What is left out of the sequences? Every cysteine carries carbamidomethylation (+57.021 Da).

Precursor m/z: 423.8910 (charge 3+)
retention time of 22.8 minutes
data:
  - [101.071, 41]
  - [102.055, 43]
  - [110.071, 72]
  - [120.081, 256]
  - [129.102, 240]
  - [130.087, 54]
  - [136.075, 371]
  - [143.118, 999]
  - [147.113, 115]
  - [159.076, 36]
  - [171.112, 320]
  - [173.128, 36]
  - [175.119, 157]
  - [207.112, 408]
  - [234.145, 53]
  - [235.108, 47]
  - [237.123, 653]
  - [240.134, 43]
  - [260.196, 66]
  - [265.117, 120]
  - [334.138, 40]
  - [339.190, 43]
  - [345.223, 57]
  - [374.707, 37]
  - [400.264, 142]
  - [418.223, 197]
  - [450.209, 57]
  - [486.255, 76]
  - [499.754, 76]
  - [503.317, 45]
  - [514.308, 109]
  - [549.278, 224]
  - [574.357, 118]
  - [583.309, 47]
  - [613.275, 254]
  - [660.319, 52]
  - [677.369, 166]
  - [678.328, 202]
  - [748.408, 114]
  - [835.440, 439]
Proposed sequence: AVTYSAYNPKR (almost certain, 99%)
Taxon: Nasonia vitripennis
Observed mass: 1268.651 Da
Order taken from the database: A1-V2, P9-K10
Ion assignments:
m/z 136.08: Imm-Y
m/z 143.12: a2
m/z 159.08: int(SA)
m/z 171.11: b2
m/z 175.12: y1
m/z 207.11: int(AY-CO)
m/z 235.11: int(AY)
m/z 237.12: int(TY-CO)
m/z 265.12: int(TY)
m/z 339.19: y5++
m/z 374.71: y6++
m/z 400.26: y3
m/z 418.22: y7++
m/z 499.75: y8++
m/z 514.31: y4
m/z 677.37: y5
m/z 748.41: y6
m/z 835.44: y7

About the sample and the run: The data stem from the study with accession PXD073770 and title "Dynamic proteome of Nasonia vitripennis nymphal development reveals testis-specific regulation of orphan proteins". Sampled organism(s): Nasonia vitripennis. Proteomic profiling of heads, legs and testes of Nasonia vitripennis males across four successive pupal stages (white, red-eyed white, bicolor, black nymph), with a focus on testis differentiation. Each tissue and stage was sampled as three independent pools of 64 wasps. The sample was digested using trypsin. Run on Q Exactive HF.